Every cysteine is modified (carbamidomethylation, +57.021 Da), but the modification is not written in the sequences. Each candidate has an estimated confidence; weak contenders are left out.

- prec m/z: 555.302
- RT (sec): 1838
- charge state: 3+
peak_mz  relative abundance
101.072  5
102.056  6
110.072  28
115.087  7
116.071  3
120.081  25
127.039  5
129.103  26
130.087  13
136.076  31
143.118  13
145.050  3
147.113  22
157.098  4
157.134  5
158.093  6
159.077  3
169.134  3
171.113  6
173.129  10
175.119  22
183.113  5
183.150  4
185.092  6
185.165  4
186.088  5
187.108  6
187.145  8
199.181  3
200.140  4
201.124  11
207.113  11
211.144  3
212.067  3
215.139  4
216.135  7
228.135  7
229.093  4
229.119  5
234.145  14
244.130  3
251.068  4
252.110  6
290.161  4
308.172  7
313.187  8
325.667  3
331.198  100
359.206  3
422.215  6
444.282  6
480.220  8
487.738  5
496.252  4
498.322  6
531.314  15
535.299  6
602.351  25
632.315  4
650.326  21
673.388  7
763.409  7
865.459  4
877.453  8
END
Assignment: GIHNLN(deam)LNNAASIPSK
How sure: very high, 99%
Modifications: deamidation on N6
Theoretical neutral mass: 1662.8689 Da
Intensity explained: 72%
Bond coverage: 14 of 15
Protein match: Non-specific lipid-transfer protein 1 (LTP1, P07597)
Location: 83-98
Species: Hordeum vulgare
Fragment assignments:
331.20 y3
110.07 immonium H
129.10 y1-H2O
602.35 y6
147.11 y1
650.33 b6
531.31 y5
234.15 y2
143.12 a2
130.09 y1-NH3
201.12 int(SI)
173.13 int(SI-CO)
313.19 y3-H2O
877.45 b8
480.22 int(HNLN(deam))
308.17 b3
673.39 y7
216.14 y2-H2O
228.14 int(NL)
763.41 b7
185.09 int(PS)
158.09 int(NA-CO)
171.11 b2
535.30 b5
422.22 b4
444.28 y4
252.11 int(HN)
183.11 int(SI-H2O)
186.09 int(NA)
229.12 int(LN(deam))
487.74 b9-NH3^2+
632.32 b6-H2O
200.14 int(NL-CO)
496.25 b9^2+
157.10 y3-H2O^2+
290.16 b3-H2O
229.09 int(NN)
183.15 int(IP-CO)
325.67 b6^2+
211.14 int(IP)
159.08 int(AS)

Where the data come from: The sample: material: painting ground layer (canvas). Enzyme: trypsin. The fragmentation method was HCD, and the measurements were made on Q Exactive HF.